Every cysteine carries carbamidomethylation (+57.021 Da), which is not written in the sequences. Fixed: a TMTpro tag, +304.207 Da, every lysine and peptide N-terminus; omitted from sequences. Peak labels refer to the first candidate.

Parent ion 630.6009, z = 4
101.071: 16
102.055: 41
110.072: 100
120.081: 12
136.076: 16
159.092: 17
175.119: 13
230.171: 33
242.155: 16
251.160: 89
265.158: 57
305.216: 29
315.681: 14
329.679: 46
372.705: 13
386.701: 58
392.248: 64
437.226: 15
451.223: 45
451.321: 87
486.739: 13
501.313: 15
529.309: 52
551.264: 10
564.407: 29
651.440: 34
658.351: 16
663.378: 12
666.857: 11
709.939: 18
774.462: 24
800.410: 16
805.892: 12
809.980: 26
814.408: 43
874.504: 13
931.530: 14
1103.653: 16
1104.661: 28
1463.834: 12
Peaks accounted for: {"451.321": "y1 +K", "564.407": "y2 +L", "651.440": "y3 +S", "709.939": "y10++", "774.462": "y11++ +E", "809.980": "y12++ +A", "874.504": "y13++ +E", "931.530": "y14++ +N", "392.248": "b1 +S", "529.309": "b2 +H", "265.158": "b2++", "658.351": "b3 +E", "329.679": "b3++", "386.701": "b4++ +N", "451.223": "b5++ +E", "486.739": "b6++ +A", "551.264": "b7++ +E", "814.408": "b12++", "805.892": "b12-NH3++", "501.313": "a2", "101.071": "imm(Q)", "102.055": "imm(E)", "110.072": "imm(H)", "305.216": "whole tag"}
Peptide call: SHENEAEALRGEIQSLK
Match probability: 99%
Modifications: only the fixed ones; Precursor error: +4.3 ppm; Matched intensity: 72%; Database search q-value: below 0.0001; Source protein: Unconventional myosin-Va (Myo5a, Q99104); Residues: 1332-1348; Organism: Mus musculus; Precursor neutral mass: 2518.374 Da; Order taken from the database: A8-E12, I13-Q14

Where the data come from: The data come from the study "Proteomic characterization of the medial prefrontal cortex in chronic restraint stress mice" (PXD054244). Material from Mus musculus was analysed. The sample: material: medial prefrontal cortex. Proteolytic enzyme: trypsin. The mass spectrometer was Orbitrap Fusion Lumos.